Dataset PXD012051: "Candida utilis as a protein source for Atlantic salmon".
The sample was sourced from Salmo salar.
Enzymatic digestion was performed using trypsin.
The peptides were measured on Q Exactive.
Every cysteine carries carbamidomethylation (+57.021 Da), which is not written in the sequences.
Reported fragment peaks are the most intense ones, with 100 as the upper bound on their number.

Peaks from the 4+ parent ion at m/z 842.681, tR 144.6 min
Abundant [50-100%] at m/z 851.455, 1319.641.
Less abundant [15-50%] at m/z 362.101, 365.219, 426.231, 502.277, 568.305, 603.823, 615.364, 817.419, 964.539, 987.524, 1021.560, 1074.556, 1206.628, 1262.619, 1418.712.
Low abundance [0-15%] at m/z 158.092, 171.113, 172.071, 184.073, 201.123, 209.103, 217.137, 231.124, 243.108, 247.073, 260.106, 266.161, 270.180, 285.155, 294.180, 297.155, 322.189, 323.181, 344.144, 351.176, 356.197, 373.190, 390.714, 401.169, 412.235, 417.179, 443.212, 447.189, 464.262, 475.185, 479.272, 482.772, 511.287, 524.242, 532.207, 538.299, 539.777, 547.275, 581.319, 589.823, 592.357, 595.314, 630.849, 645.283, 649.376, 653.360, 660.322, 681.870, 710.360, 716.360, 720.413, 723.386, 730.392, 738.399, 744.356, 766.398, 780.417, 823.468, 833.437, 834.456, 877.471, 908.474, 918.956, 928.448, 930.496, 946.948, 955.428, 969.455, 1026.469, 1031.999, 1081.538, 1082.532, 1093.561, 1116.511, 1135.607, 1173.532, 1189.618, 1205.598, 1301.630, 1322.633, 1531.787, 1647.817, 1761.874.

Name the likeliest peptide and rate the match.
  KHGGVIMGAIGNAVGLMDDLVGGMSGLSDLHAFK - 0.99

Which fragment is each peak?
int(IG) (171.11), int(GN) (172.07), int(LS) (201.12), int(HA) (209.10), int(GNA) (243.11), int(MD) (247.07), int(MGA) (260.11), b2 (266.16), int(GVI) (270.18), int(IGN) (285.16), y2 (294.18), b10+++ (322.19), b3 (323.18), int(DDL) (344.14), int(HGGV) (351.18), int(MDD) (362.10), y3 (365.22), int(IMGA) (373.19), b8++ (390.71), int(GLMD) (417.18), b9++ (426.23), int(DDLV) (443.21), int(LMDD) (475.19), b5 (479.27), b10++ (482.77), y4 (502.28), b11++ (511.29), b12++ (568.31), b6 (592.36), b13-NH3++ (595.31), b13++ (603.82), y5 (615.36), b14++ (653.36), y13++ (660.32), b15++ (681.87), y6 (730.39), y15++ (766.40), b8 (780.42), y7 (817.42), b9-H2O (833.44), b9 (851.46), b19++ (918.96), y8 (930.50), y18++ (946.95), b10 (964.54), y9 (987.52), b11 (1021.56), y20++ (1032.00), y10 (1074.56), y21++ (1081.54), b12 (1135.61), b13-NH3 (1189.62), y11 (1205.60), b13 (1206.63), y12 (1262.62), y13-H2O (1301.63), y13 (1319.64), y14 (1418.71), y15 (1531.79)

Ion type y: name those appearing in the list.
y2, y3, y4, y5, y6, y7, y8, y9, y10, y11, y12, y13, y14, y15, y18, y20 and y21.

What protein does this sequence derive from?
Hemoglobin subunit alpha (hba, P11251), residues 59 to 92.

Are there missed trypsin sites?
The enzyme failed to cut after K1, giving a count of 1.

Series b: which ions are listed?
b2, b3, b5, b6, b8, b9, b10, b11, b12, b13, b14, b15 and b19.